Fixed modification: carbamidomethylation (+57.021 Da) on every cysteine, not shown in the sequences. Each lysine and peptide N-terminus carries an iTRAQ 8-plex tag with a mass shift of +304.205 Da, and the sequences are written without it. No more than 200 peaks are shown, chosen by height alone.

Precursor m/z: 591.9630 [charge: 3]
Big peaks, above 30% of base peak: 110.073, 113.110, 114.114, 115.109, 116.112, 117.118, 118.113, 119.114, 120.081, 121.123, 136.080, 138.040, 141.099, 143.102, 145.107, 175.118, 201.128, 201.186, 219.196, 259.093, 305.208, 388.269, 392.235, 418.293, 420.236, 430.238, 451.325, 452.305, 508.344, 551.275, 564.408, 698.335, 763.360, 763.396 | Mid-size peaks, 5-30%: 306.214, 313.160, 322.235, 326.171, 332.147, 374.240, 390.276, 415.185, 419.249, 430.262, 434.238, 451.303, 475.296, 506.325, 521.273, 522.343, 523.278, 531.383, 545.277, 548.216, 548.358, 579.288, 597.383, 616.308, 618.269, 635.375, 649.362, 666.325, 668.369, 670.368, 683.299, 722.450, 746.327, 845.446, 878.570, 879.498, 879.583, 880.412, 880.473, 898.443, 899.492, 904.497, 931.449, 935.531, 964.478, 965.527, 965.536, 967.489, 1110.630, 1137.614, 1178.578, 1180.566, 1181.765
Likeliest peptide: DMFISIPSEQFR [0.99]
Calculated mass: 1772.9074 Da
Error: -22.7 ppm
Matched intensity: 34%
Bond coverage: 8 of 11
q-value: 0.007
Neutral mass: 1772.867 Da
Order not shown by the fragments: I4-S5, E9-F11
Fragment ions: 175.118: y1, 579.288: y4, 666.325: y5, 763.360: y6, 420.236: b1, 551.275: b2, 698.335: b3, 898.443: b5, 746.327: y6-NH3, 392.235: a1, 523.278: a2, 305.208: cleaved tag, 113.110: tag reporter, 114.114: tag reporter, 115.109: tag reporter, 116.112: tag reporter, 117.118: tag reporter, 118.113: tag reporter, 119.114: tag reporter, 306.214: cleaved tag isotope

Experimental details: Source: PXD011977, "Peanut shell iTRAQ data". Taxon: Arachis hypogaea. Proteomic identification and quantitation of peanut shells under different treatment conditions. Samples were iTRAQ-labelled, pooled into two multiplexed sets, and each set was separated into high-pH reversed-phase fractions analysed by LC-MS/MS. Sample conditions: run type: fraction series; material: shell; extract: high-pH reversed-phase peptide fraction; itraq channels: mixed treatment conditions. The enzyme used for digestion was trypsin. Source instrument: TripleTOF 5600.